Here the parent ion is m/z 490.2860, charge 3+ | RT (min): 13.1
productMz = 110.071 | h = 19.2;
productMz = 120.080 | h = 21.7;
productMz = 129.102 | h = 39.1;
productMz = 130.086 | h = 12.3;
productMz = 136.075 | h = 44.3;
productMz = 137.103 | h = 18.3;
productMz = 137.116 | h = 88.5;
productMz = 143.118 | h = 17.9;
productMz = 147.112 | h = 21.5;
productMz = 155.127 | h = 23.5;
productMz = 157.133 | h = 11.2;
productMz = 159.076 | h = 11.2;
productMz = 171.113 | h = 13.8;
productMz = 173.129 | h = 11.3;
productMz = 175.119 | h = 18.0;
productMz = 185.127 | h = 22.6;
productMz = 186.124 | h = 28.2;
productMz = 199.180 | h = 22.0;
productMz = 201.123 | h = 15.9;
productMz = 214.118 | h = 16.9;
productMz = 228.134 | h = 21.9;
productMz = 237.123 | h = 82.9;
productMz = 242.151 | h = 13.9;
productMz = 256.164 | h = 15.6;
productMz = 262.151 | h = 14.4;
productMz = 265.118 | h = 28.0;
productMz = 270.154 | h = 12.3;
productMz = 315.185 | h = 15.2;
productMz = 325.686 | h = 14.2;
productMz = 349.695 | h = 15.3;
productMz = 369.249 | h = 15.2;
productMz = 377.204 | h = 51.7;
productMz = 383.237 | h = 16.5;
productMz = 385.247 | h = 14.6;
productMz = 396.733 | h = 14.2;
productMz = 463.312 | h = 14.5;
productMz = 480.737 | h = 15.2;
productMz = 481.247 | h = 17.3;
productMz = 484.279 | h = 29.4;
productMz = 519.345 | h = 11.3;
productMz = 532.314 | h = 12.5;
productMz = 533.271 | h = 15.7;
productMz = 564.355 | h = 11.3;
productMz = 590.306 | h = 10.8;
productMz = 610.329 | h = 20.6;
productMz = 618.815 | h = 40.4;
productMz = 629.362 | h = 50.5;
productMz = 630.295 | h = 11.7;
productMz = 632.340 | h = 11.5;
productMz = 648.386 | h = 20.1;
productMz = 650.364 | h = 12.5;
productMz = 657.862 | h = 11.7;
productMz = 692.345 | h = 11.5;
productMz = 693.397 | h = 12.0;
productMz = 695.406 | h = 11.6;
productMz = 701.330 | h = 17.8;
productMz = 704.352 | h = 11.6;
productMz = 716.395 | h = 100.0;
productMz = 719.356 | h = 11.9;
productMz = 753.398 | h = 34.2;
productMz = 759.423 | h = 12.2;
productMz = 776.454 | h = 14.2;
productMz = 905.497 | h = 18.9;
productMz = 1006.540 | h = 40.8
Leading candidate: K[Label:13C(6)15N(2)]LNVTEQEK[Label:13C(6)15N(2)]IDK[Label:13C(6)15N(2)]
Conf.: 99%
Modifications: a heavy SILAC label on K1, a heavy SILAC label on K9 and a heavy SILAC label on K12
Elemental formula: C44[13C]18H109N11[15N]6O22
Theoretical neutral mass: 1467.8359 Da
Matched intensity: 25%
Bonds covered: 9 of 11
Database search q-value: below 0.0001
Taxon: Homo sapiens
Observed mass: 1467.836 Da
Stretches of unproven order: K1-L2, N3-V4
Identified fragments:
m/z 137.116: y1-H2O
m/z 1006.540: y8
m/z 484.279: p-H2O+++
m/z 155.127: y1
m/z 610.329: y10++
m/z 648.386: y5
m/z 905.497: y7
m/z 383.237: y3
m/z 463.312: b4
m/z 776.454: y6
m/z 270.154: y2
m/z 759.423: y6-NH3
m/z 693.397: b6
m/z 657.862: b11++
m/z 519.345: y4
m/z 564.355: b5

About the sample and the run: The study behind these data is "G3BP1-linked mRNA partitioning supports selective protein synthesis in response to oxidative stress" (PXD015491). The sample was obtained from Homo sapiens. Experimental condition: strain: PC-3; material: cells; extract: streptavidin pull-down of APEX-biotinylated proteins; silac mix: light empty-vector APEX control and heavy APEX-G3BP1. Enzyme used for proteolysis: trypsin. Fragmentation: HCD; instrument: Orbitrap Fusion Lumos.